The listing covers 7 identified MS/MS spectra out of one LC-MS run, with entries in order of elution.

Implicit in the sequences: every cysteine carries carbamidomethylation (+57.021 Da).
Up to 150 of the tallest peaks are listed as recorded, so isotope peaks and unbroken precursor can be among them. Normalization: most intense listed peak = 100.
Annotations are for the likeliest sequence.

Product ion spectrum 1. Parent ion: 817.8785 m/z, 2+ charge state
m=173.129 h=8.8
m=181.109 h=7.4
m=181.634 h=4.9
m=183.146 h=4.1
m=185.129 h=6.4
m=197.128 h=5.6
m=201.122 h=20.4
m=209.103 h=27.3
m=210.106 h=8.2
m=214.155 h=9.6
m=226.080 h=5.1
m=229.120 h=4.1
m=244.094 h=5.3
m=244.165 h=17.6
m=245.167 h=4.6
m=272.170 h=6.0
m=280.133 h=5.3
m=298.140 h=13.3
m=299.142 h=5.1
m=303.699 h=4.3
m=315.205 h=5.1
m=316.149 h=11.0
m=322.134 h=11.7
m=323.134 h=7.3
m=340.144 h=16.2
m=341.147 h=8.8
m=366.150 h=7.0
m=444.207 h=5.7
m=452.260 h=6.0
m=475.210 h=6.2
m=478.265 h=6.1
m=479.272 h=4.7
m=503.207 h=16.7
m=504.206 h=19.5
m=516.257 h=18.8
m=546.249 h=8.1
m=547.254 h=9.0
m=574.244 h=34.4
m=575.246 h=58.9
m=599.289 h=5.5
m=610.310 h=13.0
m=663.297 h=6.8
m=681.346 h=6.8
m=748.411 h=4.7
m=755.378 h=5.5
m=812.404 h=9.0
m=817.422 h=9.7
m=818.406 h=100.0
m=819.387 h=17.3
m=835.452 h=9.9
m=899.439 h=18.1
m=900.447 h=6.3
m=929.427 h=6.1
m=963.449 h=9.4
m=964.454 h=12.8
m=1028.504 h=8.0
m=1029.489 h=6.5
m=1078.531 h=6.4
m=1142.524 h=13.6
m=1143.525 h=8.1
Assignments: {"272.170": "y2 +PR", "516.257": "y4 +PM[+15.9949]", "663.297": "y5 +M[+15.9949]", "963.449": "y9", "229.120": "b2 +EV", "316.149": "b3 +S", "452.260": "y4-CH4SO", "812.404": "y8-CH4SO", "899.439": "y9-CH4SO", "1142.524": "y11-CH4SO", "298.140": "b3-H2O", "201.122": "a2", "299.142": "b3-H2O isotope", "900.447": "y9-CH4SO isotope", "1143.525": "y11-CH4SO isotope"}
Suggested sequence: EVSLNESGGVM[+15.9949]PM[+15.9949]PR
Certainty: 0.90
Formula: C66H111N19O25S2 | Calculated monoisotopic mass: 1633.7440 Da | Intensity explained: 22% | Taxon: Cupriavidus metallidurans | Neutral mass: 1633.742 Da

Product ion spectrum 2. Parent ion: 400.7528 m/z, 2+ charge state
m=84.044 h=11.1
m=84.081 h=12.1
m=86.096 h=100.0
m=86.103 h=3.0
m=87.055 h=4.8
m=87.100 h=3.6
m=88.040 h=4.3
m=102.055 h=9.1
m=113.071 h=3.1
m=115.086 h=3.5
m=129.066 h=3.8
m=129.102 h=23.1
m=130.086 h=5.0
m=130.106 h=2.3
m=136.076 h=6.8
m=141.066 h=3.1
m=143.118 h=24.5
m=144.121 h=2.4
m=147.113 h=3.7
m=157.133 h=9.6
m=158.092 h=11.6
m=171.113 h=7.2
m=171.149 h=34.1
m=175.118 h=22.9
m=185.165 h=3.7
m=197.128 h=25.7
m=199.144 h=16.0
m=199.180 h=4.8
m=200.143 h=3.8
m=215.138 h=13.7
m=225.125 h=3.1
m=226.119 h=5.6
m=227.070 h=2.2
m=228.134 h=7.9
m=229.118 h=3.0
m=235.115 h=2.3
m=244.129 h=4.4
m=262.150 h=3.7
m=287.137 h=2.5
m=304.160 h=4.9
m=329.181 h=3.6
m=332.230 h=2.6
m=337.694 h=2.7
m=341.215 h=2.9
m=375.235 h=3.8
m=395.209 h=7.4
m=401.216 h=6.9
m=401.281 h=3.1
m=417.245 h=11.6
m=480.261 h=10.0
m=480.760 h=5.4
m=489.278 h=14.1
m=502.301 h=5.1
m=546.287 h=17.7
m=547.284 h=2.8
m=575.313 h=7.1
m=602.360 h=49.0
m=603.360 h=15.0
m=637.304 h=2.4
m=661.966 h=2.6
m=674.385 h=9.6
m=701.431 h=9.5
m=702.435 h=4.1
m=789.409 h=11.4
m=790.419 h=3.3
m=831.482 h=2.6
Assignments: {"175.118": "y1 +R", "262.150": "y2 +S", "375.235": "y3 +L", "489.278": "y4 +N", "602.360": "y5 +L", "701.431": "y6 +V", "199.144": "b2 +VV", "158.092": "y1-NH3", "171.149": "a2", "228.134": "int LN", "341.215": "int LNL", "86.096": "imm L/I", "87.055": "imm N", "87.100": "imm L/I isotope", "603.360": "y5 isotope", "702.435": "y6 isotope"}
Suggested sequence: VVLNLSR
Certainty: 0.99
Formula: C35H65N11O10 | Calculated monoisotopic mass: 799.4916 Da | Intensity explained: 47% | Taxon: Cupriavidus metallidurans | Neutral mass: 799.491 Da
Looks chimeric with: ELGLDKEIER (3+, m/z 401.22): y2 304.160, y3 417.245, y4 546.287, y5 674.385, y6 789.409

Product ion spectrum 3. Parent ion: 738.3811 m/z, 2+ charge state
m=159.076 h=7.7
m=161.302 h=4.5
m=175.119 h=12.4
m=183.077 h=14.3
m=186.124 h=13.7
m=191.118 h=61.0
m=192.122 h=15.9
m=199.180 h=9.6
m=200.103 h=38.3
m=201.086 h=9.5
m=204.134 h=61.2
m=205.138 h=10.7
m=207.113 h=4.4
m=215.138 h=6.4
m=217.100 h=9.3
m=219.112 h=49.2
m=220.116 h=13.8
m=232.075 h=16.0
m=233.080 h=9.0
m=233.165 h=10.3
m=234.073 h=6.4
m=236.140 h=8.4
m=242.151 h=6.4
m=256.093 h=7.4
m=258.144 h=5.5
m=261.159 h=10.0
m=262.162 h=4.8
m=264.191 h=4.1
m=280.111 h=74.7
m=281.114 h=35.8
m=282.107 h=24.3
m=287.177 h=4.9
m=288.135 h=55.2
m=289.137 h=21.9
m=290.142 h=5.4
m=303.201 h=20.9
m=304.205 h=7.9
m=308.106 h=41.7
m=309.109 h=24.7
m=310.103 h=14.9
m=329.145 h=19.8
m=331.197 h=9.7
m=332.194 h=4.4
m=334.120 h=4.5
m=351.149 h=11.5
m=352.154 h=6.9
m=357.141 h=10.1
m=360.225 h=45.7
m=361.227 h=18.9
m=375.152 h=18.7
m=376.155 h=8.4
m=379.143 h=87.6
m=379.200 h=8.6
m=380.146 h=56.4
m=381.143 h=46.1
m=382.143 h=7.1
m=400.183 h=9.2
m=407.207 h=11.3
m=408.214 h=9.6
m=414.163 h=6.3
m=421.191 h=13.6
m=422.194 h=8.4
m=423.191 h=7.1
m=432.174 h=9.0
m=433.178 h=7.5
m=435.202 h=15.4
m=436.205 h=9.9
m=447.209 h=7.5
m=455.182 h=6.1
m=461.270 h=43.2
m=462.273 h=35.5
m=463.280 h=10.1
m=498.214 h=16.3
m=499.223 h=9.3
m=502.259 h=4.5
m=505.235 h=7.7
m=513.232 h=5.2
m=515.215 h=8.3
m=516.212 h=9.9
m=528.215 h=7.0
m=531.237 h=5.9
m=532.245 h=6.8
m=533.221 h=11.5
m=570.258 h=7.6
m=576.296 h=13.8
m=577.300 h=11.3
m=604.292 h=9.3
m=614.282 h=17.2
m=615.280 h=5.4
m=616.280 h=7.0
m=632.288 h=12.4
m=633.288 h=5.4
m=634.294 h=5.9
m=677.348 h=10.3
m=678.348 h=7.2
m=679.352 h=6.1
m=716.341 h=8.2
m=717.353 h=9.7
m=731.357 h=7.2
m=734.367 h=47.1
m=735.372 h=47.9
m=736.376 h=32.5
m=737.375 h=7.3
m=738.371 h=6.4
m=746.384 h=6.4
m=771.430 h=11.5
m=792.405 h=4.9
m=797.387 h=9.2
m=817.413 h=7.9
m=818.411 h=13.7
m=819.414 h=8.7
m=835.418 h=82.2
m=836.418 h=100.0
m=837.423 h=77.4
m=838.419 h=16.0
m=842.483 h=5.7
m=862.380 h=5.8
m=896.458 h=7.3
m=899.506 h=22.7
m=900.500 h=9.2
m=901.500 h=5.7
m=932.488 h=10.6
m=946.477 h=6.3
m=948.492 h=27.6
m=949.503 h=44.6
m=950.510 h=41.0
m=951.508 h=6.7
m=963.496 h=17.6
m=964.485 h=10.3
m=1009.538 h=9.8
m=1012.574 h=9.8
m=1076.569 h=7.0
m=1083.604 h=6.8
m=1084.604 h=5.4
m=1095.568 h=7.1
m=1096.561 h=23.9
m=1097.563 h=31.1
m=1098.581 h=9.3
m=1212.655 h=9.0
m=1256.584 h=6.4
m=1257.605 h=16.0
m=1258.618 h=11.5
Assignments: {"175.119": "y1 +R", "963.496": "y8", "1076.569": "y9 +I", "200.103": "b2 +AQ", "329.145": "b3 +E", "400.183": "b4 +A", "746.384": "y6-H2O", "771.430": "y7-CH4SO", "818.411": "y7-NH3", "1012.574": "y9-CH4SO", "1212.655": "y11-CH4SO", "183.077": "b2-NH3", "819.414": "y7-NH3 isotope"}
Suggested sequence: AQEAIQAELM[+15.9949]SIR
Certainty: 0.90
Formula: C61H106N18O22S | Calculated monoisotopic mass: 1474.7450 Da | Intensity explained: 7% | Taxon: Cupriavidus metallidurans | Neutral mass: 1474.748 Da

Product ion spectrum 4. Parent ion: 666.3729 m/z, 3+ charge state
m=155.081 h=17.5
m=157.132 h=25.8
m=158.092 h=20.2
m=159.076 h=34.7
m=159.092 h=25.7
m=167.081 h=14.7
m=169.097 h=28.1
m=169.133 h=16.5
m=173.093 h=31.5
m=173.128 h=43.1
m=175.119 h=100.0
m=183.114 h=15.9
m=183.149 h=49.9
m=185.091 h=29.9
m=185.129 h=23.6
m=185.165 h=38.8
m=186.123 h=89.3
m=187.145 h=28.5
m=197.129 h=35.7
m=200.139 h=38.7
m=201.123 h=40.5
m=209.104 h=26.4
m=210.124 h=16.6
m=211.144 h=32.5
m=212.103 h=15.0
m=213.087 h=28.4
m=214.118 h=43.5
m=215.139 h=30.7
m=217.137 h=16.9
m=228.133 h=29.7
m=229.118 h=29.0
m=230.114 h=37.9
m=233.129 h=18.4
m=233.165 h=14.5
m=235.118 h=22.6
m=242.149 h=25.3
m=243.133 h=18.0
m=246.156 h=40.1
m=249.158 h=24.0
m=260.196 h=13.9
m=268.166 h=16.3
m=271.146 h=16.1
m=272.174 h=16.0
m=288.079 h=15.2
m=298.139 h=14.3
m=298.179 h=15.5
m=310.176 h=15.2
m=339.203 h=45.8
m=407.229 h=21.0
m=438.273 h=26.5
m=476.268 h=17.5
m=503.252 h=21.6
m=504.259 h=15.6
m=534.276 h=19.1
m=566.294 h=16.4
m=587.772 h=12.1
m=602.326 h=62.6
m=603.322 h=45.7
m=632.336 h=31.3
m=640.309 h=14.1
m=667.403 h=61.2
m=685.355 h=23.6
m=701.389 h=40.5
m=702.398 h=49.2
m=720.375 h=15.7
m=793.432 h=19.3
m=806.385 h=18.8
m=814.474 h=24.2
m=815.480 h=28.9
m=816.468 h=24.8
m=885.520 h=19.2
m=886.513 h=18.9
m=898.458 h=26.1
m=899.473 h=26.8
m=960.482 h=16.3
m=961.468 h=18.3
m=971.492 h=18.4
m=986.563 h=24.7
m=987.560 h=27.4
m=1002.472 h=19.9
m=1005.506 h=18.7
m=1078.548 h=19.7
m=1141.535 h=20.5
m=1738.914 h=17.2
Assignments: {"175.119": "y1 +R", "503.252": "y4 +NVD", "602.326": "y5 +V", "701.389": "y6 +V", "814.474": "y7 +L", "885.520": "y8 +A", "986.563": "y9 +T", "214.118": "b2 +NV", "898.458": "b8", "158.092": "y1-NH3", "310.176": "b3-NH3", "438.273": "b4-NH3", "186.123": "a2", "987.560": "y9 isotope"}
Suggested sequence: NVLKEGEQITALVVNVDR
Certainty: 0.99
Formula: C86H149N25O29 | Calculated monoisotopic mass: 1996.0953 Da | Intensity explained: 24% | Taxon: Cupriavidus metallidurans | Neutral mass: 1996.097 Da

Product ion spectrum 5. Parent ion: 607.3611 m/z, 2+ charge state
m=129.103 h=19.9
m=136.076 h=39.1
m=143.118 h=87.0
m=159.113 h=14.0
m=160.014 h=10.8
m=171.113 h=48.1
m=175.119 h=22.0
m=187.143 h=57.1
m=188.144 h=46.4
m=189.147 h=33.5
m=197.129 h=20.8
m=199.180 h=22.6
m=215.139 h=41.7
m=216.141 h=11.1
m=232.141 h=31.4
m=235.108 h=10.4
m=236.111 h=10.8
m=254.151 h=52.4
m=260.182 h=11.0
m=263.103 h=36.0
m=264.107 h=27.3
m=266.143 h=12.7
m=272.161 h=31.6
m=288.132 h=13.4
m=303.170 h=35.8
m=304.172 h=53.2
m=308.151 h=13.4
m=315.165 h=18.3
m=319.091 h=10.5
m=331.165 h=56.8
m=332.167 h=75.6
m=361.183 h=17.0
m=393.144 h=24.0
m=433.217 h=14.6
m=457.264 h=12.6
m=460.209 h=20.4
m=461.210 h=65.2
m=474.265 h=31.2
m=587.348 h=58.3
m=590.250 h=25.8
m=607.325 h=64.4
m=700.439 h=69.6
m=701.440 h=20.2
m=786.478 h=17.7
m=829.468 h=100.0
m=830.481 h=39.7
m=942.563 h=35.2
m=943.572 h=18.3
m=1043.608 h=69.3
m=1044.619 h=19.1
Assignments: {"175.119": "y1 +R", "232.141": "y2 +G", "361.183": "y3 +E", "474.265": "y4 +L", "587.348": "y5 +L", "700.439": "y6 +I", "829.468": "y7 +E", "942.563": "y8 +L", "1043.608": "y9 +T", "171.113": "b2 +AV", "272.161": "b3 +T", "254.151": "b3-H2O", "143.118": "a2", "187.143": "int TL-CO", "197.129": "int TL-H2O", "215.139": "int TL", "457.264": "int TLEI", "216.141": "int TL isotope", "701.440": "y6 isotope", "943.572": "y8 isotope", "1044.619": "y9 isotope"}
Suggested sequence: AVTLEILLEGR
Certainty: 0.99
Formula: C54H96N14O17 | Calculated monoisotopic mass: 1212.7078 Da | Intensity explained: 50% | Taxon: Cupriavidus metallidurans | Neutral mass: 1212.708 Da

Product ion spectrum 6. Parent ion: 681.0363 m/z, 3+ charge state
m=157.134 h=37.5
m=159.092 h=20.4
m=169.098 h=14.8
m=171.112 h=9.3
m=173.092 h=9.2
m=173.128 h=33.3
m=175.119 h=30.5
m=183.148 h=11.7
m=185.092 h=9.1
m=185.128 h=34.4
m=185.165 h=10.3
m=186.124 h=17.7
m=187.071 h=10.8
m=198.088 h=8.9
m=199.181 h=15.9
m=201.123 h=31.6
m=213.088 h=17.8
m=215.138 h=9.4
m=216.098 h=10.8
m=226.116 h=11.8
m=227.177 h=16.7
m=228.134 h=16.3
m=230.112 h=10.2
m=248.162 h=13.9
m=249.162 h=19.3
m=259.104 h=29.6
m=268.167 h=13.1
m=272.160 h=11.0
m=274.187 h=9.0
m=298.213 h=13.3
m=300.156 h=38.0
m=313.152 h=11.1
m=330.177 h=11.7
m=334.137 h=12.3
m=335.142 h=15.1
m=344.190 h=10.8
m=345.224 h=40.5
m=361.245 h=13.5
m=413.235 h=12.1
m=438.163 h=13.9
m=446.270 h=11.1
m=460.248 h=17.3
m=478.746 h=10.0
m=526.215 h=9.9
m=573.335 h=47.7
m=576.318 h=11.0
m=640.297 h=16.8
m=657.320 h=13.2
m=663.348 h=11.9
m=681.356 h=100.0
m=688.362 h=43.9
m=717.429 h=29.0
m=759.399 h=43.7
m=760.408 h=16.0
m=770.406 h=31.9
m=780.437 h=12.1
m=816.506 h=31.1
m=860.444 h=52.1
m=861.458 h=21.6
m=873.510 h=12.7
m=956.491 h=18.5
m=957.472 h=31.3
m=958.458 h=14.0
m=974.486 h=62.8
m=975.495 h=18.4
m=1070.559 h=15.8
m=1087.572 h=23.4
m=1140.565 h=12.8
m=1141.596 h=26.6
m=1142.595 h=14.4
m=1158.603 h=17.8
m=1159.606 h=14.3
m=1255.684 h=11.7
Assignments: {"175.119": "y1 +R", "274.187": "y2 +V", "345.224": "y3 +A", "460.248": "y4 +D", "573.335": "y5 +L", "688.362": "y6 +D", "759.399": "y7 +A", "860.444": "y8 +T", "974.486": "y9 +N", "1087.572": "y10 +L", "1158.603": "y11 +A", "259.104": "b3 +SGN", "657.320": "b7", "770.406": "b8 +L", "957.472": "y9-NH3", "478.746": "y9-H2O++", "640.297": "b7-NH3", "157.134": "int AL-CO", "171.112": "int AV", "173.092": "int TA", "185.128": "int AL", "187.071": "int DA", "198.088": "int NT-H2O", "199.181": "int LL-CO", "216.098": "int NT", "227.177": "int LL", "228.134": "int LN", "298.213": "int ALL", "300.156": "int DAL", "760.408": "y7 isotope", "975.495": "y9 isotope", "1159.606": "y11 isotope"}
Suggested sequence: SGNVDALLLALNTADLDAVR
Certainty: 0.99
Formula: C87H149N25O31 | Calculated monoisotopic mass: 2040.0851 Da | Intensity explained: 52% | Taxon: Cupriavidus metallidurans | Neutral mass: 2040.087 Da

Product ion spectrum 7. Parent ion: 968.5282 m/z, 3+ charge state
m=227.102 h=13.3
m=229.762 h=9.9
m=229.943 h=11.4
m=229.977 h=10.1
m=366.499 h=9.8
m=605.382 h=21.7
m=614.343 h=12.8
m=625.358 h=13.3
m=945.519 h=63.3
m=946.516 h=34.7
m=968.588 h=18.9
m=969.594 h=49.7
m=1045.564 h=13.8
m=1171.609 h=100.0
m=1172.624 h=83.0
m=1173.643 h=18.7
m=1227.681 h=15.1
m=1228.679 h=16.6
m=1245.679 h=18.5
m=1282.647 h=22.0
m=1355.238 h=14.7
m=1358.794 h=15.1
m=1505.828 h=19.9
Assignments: {"605.382": "y5", "945.519": "y9", "1171.609": "y11 +PE", "1045.564": "b10", "1245.679": "b12 +LS", "1358.794": "b13 +L", "1505.828": "b14 +F", "1282.647": "y12-NH3", "1227.681": "b12-H2O", "614.343": "b12-H2O++", "227.102": "int PE", "946.516": "y9 isotope", "1228.679": "b12-H2O isotope"}
Suggested sequence: LLEGPLHVDALSLFVQPEPGADFIVAR
Certainty: 0.90
Formula: C135H211N33O38 | Calculated monoisotopic mass: 2902.5593 Da | Intensity explained: 61% | Taxon: Cupriavidus metallidurans | Neutral mass: 2902.563 Da

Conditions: The sample analysed here came from Cupriavidus metallidurans CH34. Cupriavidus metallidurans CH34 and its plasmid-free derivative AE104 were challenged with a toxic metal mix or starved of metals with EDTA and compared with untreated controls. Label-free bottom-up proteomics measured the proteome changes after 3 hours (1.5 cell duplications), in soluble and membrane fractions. The sample: medium: Tris-buffered mineral salt medium with sodium gluconate. Digestion enzyme: trypsin. Acquisition details: instrument Orbitrap Exploris 480, fragmentation HCD.